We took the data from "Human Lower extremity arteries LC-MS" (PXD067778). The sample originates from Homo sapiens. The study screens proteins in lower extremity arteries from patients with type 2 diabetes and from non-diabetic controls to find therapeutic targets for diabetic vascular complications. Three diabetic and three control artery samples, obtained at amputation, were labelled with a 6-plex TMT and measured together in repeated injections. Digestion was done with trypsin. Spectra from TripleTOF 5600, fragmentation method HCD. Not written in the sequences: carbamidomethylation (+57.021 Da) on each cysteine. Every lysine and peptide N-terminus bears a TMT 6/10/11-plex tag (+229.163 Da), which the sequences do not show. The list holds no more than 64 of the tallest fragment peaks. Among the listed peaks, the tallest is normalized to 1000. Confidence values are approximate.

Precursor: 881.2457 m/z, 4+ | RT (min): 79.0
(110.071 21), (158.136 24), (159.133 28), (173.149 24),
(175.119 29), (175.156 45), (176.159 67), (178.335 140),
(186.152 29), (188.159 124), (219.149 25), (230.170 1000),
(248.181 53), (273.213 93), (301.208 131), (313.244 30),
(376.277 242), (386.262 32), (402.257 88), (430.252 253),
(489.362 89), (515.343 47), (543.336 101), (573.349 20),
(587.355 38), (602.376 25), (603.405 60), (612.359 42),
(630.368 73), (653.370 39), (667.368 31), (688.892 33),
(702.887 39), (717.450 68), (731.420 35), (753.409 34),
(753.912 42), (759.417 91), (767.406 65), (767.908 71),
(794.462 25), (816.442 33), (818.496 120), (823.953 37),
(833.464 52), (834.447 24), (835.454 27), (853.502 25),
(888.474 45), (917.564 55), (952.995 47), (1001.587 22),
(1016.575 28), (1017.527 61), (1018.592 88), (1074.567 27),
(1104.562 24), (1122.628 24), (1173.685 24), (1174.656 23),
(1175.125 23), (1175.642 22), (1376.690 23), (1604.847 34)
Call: AELSEGKCAELEEELKTVTNNLK (confidence 0.99)
Modifications: only the fixed ones; Chemical formula: C141[13C]16H265N33[15N]4O50S; Bond coverage: 21 of 22; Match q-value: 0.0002; Protein's organism: Homo sapiens; Observed mass: 3520.954 Da; Order taken from the database: L15-K16
Annotation:
tag ion 230.170
a1 273.213
b1 301.208
y1 376.277
a2 402.257
b2 430.252
y2 489.362
a3 515.343
b3 543.336
b7^2+ 587.355
a4 602.376
y3 603.405
b4-18 612.359
b4 630.368
b8^2+ 667.368
b9^2+ 702.887
y4 717.450
a5 731.420
b5 759.417
b10^2+ 767.406
b10^2+ isotope 767.908
b6 816.442
y5 818.496
b11^2+ 823.953
b16^3+ 835.454
b12^2+ 888.474
y6 917.564
b13^2+ 952.995
y7-17 1001.587
b14^2+ 1017.527
b7 1173.685
prec^3+ 1174.656
y16^2+ 1175.125